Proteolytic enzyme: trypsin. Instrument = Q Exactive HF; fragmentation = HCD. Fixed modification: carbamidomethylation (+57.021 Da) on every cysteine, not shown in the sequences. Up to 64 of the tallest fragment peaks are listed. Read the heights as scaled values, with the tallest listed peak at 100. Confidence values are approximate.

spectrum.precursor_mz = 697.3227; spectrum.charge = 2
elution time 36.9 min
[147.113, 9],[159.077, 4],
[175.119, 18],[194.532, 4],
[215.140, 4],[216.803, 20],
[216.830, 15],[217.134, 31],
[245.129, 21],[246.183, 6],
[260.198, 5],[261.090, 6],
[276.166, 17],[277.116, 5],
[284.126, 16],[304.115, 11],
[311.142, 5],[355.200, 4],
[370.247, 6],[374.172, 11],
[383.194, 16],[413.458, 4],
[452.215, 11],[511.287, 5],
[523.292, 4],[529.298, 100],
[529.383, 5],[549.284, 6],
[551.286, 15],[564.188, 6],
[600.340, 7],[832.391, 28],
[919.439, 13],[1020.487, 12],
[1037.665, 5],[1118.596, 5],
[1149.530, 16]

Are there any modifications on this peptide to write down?
None to report.

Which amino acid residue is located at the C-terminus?
It is arginine (R).

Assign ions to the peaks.
y1 175.119, y4 549.284, y7 832.391, y8 919.439, y9 1020.487, y10 1149.530, b2 245.129, b3 374.172, a2 217.134, int PAD 284.126

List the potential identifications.
PFETSPADTLCR, 0.99

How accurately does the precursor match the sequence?
Calculation gives m/z 697.3245, hence an error of -2.5 ppm.